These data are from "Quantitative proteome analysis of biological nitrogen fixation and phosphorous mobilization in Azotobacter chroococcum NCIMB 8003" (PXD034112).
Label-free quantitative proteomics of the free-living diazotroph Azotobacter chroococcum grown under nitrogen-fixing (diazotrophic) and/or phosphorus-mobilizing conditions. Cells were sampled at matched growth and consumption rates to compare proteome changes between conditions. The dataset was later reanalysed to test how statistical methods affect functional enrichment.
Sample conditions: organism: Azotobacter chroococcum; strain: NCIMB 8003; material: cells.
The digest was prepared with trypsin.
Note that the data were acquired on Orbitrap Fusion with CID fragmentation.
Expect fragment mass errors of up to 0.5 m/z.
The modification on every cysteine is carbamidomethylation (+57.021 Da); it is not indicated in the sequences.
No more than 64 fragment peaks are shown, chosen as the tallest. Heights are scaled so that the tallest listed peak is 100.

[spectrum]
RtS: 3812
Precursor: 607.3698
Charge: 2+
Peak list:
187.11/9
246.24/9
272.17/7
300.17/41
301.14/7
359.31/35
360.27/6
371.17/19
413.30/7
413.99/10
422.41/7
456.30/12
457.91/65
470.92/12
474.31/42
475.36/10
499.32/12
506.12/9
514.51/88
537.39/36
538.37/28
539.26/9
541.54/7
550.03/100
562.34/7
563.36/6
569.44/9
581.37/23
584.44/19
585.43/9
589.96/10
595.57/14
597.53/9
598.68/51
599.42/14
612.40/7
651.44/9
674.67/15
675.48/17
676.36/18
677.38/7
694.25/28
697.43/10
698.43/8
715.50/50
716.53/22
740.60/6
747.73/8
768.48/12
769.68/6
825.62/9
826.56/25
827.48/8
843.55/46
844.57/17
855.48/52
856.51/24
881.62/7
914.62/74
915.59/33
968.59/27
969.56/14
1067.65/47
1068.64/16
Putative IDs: {"DALAQLKDLVK": "99%"}
Modified residues: none | Formula: C54H96N14O17 | Calculated monoisotopic mass: 1212.7078 Da | Precursor error: +14.2 ppm | Explained intensity: 73% | Cleavages seen: 10 of 10 | Residues the ladder does not order: none
Matched peaks: 187.11 is b2 | 246.24 is y2 | 272.17 is a3 | 300.17 is b3 | 359.31 is y3 | 360.27 is y3 13C | 371.17 is b4 | 413.30 is y7-H2O++ | 422.41 is y7++ | 456.30 is y4-H2O | 457.91 is y8++ | 474.31 is y4 | 475.36 is y4 13C | 499.32 is b5 | 514.51 is y9++ | 550.03 is y10++ | 584.44 is y5-H2O | 598.68 is parent-H2O++ | 612.40 is b6 | 697.43 is y6-H2O | 715.50 is y6 | 716.53 is y6 13C | 740.60 is b7 | 826.56 is y7-NH3 | 843.55 is y7 | 844.57 is y7 13C | 855.48 is b8 | 856.51 is b8 13C | 914.62 is y8 | 915.59 is y8 13C | 968.59 is b9 | 969.56 is b9 13C | 1067.65 is b10 | 1068.64 is b10 13C